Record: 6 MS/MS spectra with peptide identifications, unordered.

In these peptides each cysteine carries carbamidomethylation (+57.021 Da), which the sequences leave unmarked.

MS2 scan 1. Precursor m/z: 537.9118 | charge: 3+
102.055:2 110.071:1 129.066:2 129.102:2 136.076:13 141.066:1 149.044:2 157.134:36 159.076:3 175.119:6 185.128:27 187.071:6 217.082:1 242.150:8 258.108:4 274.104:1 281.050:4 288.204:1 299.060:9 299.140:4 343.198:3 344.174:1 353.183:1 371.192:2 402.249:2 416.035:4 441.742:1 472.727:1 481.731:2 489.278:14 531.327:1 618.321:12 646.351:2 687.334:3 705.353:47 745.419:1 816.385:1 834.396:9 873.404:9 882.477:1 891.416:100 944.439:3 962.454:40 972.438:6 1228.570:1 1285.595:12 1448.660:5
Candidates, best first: {"YYGGCEHVDKVER": "fairly confident"}
Theoretical neutral mass: 1610.7147 Da; Bond coverage: 8 of 12; Order taken from the database: G4-E6, K10-E12
Interpreted peaks:
y1	175.119
y4	531.327
y5	646.351
y6	745.419
y7	882.477
y7++	441.742
y10	1228.570
y11	1285.595
y12	1448.660
a2	299.140
immonium E	102.055
immonium H	110.071
immonium Y	136.076

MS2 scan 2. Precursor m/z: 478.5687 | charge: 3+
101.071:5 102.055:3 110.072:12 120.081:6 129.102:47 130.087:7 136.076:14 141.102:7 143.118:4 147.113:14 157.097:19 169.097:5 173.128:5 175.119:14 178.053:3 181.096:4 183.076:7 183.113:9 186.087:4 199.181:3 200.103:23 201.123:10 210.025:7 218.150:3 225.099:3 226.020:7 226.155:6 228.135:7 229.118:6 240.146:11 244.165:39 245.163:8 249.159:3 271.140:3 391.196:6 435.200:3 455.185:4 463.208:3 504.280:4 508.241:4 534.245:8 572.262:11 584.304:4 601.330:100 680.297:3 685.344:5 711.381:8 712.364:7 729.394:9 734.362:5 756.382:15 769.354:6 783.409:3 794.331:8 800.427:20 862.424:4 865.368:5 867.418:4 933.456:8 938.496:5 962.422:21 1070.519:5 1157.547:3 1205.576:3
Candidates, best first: {"IYSHAQSLAQCR": "fairly confident"}
Theoretical neutral mass: 1432.6881 Da; Bond coverage: 8 of 11; Order taken from the database: I1-Y2, S7-L8, Q10-C11
Interpreted peaks:
y1	175.119
y3	463.208
y4	534.245
y6	734.362
y7	862.424
y8	933.456
y9	1070.519
y10	1157.547
a2	249.159
immonium Q	101.071
immonium H	110.072
immonium Y	136.076

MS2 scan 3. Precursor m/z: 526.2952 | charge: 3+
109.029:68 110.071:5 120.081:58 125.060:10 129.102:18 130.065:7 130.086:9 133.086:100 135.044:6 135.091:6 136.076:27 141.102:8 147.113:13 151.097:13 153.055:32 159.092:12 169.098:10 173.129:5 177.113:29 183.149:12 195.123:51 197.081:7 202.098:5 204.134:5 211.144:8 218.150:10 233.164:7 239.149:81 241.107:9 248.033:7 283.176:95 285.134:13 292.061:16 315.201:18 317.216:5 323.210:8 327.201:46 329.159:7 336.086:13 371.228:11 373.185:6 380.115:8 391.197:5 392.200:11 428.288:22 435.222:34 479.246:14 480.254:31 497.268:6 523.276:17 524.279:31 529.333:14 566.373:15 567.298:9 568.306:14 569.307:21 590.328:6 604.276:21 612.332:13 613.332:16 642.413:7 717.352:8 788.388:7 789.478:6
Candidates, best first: {"KAADSMLAFLTPIAK": "fairly confident"}
Theoretical neutral mass: 1575.8695 Da; Bond coverage: 8 of 14; Order taken from the database: K1-M6, P12-I13
Interpreted peaks:
y1	147.113
y2	218.150
y4	428.288
y5	529.333
y6	642.413
y7	789.478
b6	604.276
b7	717.352
b8	788.388
y1-H2O	129.102
y1-NH3	130.086
immonium F	120.081

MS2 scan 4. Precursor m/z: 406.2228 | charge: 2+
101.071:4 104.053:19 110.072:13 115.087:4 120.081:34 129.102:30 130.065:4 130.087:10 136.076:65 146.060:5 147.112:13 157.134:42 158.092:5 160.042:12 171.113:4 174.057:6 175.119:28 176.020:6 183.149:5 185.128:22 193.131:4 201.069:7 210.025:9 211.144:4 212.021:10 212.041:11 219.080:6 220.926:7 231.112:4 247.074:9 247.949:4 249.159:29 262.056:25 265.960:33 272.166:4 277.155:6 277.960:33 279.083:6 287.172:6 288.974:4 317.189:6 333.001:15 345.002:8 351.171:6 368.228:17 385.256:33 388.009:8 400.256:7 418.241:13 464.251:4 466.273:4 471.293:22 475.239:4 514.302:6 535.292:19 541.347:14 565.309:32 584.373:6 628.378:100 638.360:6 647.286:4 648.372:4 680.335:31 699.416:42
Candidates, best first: {"YLALGM[Oxidation]K": "confident"}
Theoretical neutral mass: 810.4310 Da; Bond coverage: 5 of 6; Order taken from the database: G5-M6
Interpreted peaks:
y1	147.112
y3	351.171
y4	464.251
y5	535.292
y6	648.372
b2	277.155
y1-H2O	129.102
y1-NH3	130.087
y3-CH4SO	287.172
y4-CH4SO	400.256
y5-CH4SO	471.293
y6-CH4SO	584.373
a2	249.159
immonium M	104.053
immonium Y	136.076

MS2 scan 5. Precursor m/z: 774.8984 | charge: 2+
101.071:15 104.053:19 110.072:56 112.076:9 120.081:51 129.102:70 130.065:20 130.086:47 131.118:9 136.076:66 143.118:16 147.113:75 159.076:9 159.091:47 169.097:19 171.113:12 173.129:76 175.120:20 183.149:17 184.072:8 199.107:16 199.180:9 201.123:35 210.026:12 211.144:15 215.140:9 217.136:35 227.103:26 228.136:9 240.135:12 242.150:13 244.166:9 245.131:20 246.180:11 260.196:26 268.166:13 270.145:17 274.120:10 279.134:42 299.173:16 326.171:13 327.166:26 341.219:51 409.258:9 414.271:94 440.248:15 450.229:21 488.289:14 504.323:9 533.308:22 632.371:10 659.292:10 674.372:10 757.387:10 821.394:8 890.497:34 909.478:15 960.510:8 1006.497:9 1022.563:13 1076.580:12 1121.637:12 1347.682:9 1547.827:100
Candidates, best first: {"MLNNWTEFVPAVK": "confident"}
Theoretical neutral mass: 1547.7806 Da; Bond coverage: 6 of 12; Order taken from the database: M1-L2, T6-V9, P10-A11
Interpreted peaks:
y1	147.113
y2	246.180
y4	414.271
y8	890.497
y9	1076.580
b2	245.131
b5	659.292
y1-H2O	129.102
y1-NH3	130.086
a2	217.136
int(VPA)	268.166
immonium M	104.053
immonium F	120.081
immonium W	159.091

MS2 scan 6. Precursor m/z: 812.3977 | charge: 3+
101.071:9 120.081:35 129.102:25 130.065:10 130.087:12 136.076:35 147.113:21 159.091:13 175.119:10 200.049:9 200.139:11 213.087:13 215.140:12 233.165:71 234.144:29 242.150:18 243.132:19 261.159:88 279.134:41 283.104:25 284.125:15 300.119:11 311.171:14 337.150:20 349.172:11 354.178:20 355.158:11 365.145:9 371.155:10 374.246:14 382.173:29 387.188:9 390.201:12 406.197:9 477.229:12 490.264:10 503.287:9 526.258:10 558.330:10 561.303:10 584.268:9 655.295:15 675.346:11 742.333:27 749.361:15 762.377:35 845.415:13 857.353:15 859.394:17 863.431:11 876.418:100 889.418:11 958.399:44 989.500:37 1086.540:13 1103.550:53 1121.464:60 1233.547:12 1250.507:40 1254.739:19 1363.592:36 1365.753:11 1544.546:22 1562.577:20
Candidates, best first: {"ATNGSLGYVSPDAVNINSNAEVSR": "fairly confident"}
Theoretical neutral mass: 2434.1724 Da; Bond coverage: 9 of 23; Order taken from the database: A1-V9, S10-V14, E21-S23
Interpreted peaks:
y1	175.119
y4	490.264
y5	561.303
y6	675.346
y7	762.377
y8	876.418
y9	989.500
y10	1103.550
b9	863.431
y8-NH3	859.394
b6-H2O	526.258
b7-NH3	584.268
b9-H2O	845.415
int(PDA)	284.125
int(SPD)	300.119
int(SPDA)	371.155
int(AEVS)	387.188
immonium Y	136.076

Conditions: Protease used: trypsin. Charge deconvolution was applied to those fragments whose charge was readable.